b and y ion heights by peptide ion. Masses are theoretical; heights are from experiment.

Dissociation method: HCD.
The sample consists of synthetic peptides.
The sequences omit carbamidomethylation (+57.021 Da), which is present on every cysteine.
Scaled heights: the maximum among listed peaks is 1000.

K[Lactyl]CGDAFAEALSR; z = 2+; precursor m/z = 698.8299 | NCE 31
    175.119   1000 [y1]
    262.151   102 [y2]
    361.154   25 [b2]
    375.235   78 [y3]
    418.175   233 [b3]
    446.272   55 [y4]
    490.246   75 [y9^2+]
    511.716   38 [b9^2+]
    533.202   24 [b4]
    575.315   46 [y5]
    611.774   47 [b11^2+]
    646.352   218 [y6]
    751.308   23 [b6]
    793.420   256 [y7]
    864.457   139 [y8]
    951.388   20 [b8]
    979.484   76 [y9]
    1022.425   11 [b9]
    1036.506   278 [y10]
    1135.509   16 [b10]

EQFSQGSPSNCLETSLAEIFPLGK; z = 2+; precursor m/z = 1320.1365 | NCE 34
    204.134   340 [y2]
    258.108   223 [b2]
    317.218   99 [y3]
    405.177   81 [b3]
    414.271   1000 [y4]
    492.209   34 [b4]
    561.340   421 [y5]
    674.424   119 [y6]
    803.466   93 [y7]
    874.503   84 [y8]
    938.480   32 [y17^2+]
    987.587   67 [y9]
    1074.619   65 [y10]
    1175.667   69 [y11]
    1304.710   91 [y12]
    1417.794   51 [y13]
    1577.824   43 [y14]
    1875.952   39 [y17]

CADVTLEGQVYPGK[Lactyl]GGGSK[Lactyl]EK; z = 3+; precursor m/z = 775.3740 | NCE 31
    147.113   338 [y1]
    347.102   16 [b3]
    367.688   7 [y7^2+]
    446.170   11 [b4]
    467.746   47 [y8^2+]
    476.271   88 [y3]
    496.256   29 [y9^2+]
    544.783   419 [y10^2+]
    620.325   16 [y5]
    626.314   283 [y11^2+]
    677.346   66 [y6]
    734.368   269 [y7]
    768.389   41 [y14^2+]
    795.877   124 [b14^2+]
    846.366   165 [b8]
    852.898   18 [b16^2+]
    889.452   32 [y16^2+]
    924.925   12 [b18^2+]
    934.484   82 [y8]
    991.505   65 [y9]
    1024.983   30 [b19^2+]
    1088.558   1000 [y10]
    1251.622   216 [y11]
    1350.690   65 [y12]

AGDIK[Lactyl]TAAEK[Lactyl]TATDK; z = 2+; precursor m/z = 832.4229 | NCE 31
    129.066   128 [b2]
    147.113   158 [y1]
    244.093   1000 [b3]
    262.140   125 [y2]
    357.177   506 [b4]
    363.187   193 [y3]
    434.225   219 [y4]
    535.272   150 [y5]
    557.293   369 [b5]
    565.290   28 [b10^2+]
    654.338   99 [y11^2+]
    658.341   140 [b6]
    710.880   58 [y12^2+]
    729.378   28 [b7]
    735.388   179 [y6]
    800.415   441 [b8]
    864.431   459 [y7]
    929.457   67 [b9]
    935.468   930 [y8]
    1006.505   766 [y9]
    1107.553   794 [y10]
    1230.621   42 [b11]
    1307.669   399 [y11]
    1420.753   55 [y12]

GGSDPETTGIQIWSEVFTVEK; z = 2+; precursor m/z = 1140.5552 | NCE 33
    115.050   74 [b2]
    147.113   204 [y1]
    202.082   141 [b3]
    276.155   356 [y2]
    317.109   300 [b4]
    375.224   307 [y3]
    414.162   101 [b5]
    476.271   605 [y4]
    543.205   246 [b6]
    623.340   799 [y5]
    644.252   308 [b7]
    722.408   453 [y6]
    745.300   289 [b8]
    802.321   172 [b9]
    851.451   283 [y7]
    869.457   27 [y15^2+]
    915.405   202 [b10]
    938.483   582 [y8]
    982.504   125 [y17^2+]
    1043.464   141 [b11]
    1124.562   1000 [y9]
    1156.548   101 [b12]
    1237.646   498 [y10]
    1342.627   34 [b13]
    1365.705   643 [y11]
    1478.789   119 [y12]
    1535.810   521 [y13]
    1636.858   290 [y14]
    1737.906   158 [y15]
    1866.948   54 [y16]
    1964.001   42 [y17]

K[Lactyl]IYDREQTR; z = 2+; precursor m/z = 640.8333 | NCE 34
    175.119   445 [y1]
    276.167   103 [y2]
    314.207   296 [b2]
    345.188   1000 [y5^2+]
    404.225   173 [y3]
    477.271   60 [b3]
    533.268   113 [y4]
    540.775   42 [y8^2+]
    592.298   86 [b4]
    689.369   87 [y5]
    748.399   58 [b5]
    877.441   139 [b6]
    967.459   48 [y7]
    1005.500   128 [b7]
    1106.548   152 [b8]

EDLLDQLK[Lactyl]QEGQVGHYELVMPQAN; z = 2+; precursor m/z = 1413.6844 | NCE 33
    133.061   100 [y1]
    245.077   89 [b2]
    332.156   100 [y3]
    358.161   136 [b3]
    429.209   1000 [y4]
    560.250   281 [y5]
    714.330   88 [b6]

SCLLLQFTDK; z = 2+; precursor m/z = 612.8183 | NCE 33
    147.113   112 [y1]
    248.070   1000 [b2]
    262.140   131 [y2]
    361.154   470 [b3]
    363.187   260 [y3]
    474.238   92 [b4]
    510.256   406 [y4]
    587.322   13 [b5]
    638.314   278 [y5]
    715.381   8 [b6]
    751.398   702 [y6]
    864.483   664 [y7]
    977.567   573 [y8]
    1137.597   9 [y9]

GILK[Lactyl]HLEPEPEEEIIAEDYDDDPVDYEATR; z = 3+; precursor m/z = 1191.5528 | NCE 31
    171.113   47 [b2]
    175.119   231 [y1]
    276.167   204 [y2]
    284.197   17 [b3]
    347.204   514 [y3]
    432.253   2 [b7^2+]
    475.733   41 [y8^2+]
    476.246   356 [y4]
    480.779   3 [b8^2+]
    484.313   33 [b4]
    533.246   21 [y9^2+]
    545.301   13 [b9^2+]
    593.827   13 [b10^2+]
    621.372   69 [b5]
    639.310   404 [y5]
    648.273   30 [y11^2+]
    658.348   51 [b11^2+]
    722.870   319 [b12^2+]
    729.805   19 [y12^2+]
    734.456   113 [b6]
    754.337   488 [y6]
    787.391   1000 [b13^2+]
    843.933   476 [b14^2+]
    851.839   35 [y14^2+]
    853.405   61 [y7]
    863.499   860 [b7]
    887.358   18 [y15^2+]
    900.475   116 [b15^2+]
    935.993   94 [b16^2+]
    943.900   52 [y16^2+]
    950.458   936 [y8]
    960.551   28 [b8]
    1000.515   58 [b17^2+]
    1058.028   14 [b18^2+]
    1065.485   211 [y9]
    1089.594   628 [b9]
    1129.485   4 [y19^2+]
    1139.560   11 [b19^2+]
    1180.512   307 [y10]
    1186.647   11 [b10]
    1295.539   368 [y11]
    1312.100   6 [b22^2+]
    1315.689   114 [b11]
    1355.580   45 [y23^2+]
    1444.732   38 [b12]
    1458.602   156 [y12]
    1549.206   18 [b26^2+]
    1573.629   325 [y13]
    1645.231   10 [y27^2+]
    1686.859   146 [b14]
    1702.672   144 [y14]
    1773.709   115 [y15]
    1799.943   92 [b15]
    1870.980   41 [b16]
    1886.793   48 [y16]